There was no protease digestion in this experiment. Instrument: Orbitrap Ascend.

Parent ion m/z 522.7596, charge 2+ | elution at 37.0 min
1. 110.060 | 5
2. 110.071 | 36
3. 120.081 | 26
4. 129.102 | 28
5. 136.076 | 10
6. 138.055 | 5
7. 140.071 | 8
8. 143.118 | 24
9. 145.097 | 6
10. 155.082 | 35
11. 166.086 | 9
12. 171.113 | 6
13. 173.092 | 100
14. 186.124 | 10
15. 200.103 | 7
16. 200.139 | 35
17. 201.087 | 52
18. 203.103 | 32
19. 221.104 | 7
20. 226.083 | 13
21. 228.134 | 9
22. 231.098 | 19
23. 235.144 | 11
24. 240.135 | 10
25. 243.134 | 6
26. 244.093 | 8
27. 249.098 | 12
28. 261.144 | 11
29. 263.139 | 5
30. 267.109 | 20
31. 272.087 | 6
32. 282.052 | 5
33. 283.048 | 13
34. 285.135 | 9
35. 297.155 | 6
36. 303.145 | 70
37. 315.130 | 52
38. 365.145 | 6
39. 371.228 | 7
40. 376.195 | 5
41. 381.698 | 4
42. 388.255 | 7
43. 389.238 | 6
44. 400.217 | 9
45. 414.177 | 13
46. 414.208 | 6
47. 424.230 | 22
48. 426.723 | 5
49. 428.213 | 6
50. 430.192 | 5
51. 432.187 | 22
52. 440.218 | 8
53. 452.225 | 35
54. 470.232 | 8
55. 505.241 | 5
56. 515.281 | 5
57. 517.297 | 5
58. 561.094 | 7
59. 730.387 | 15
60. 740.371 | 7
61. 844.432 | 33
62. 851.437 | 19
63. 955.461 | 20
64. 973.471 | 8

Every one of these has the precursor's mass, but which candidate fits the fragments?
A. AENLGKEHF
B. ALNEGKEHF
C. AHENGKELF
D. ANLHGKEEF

Selected: A, AENLGKEHF. b and y ions that find a matching peak: 10 for A, 6 for B, 3 for C and 3 for D.

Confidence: 0.99
Peaks accounted for:
166.09	y1
303.15	y2
432.19	y3
730.39	y6
844.43	y7
973.47	y8
201.09	b2
315.13	b3
428.21	b4
440.22	b8++
285.14	y2-H2O
414.18	y3-H2O
414.21	y7-NH3++
955.46	y8-H2O
173.09	a2
400.22	a4
143.12	LG-CO internal
171.11	LG internal
186.12	GK internal
200.14	NL-CO internal
226.08	EN-H2O internal
228.13	NL internal
244.09	EN internal
249.10	EH-H2O internal
267.11	EH internal
452.23	GKEH internal
110.07	Imm-H
120.08	Imm-F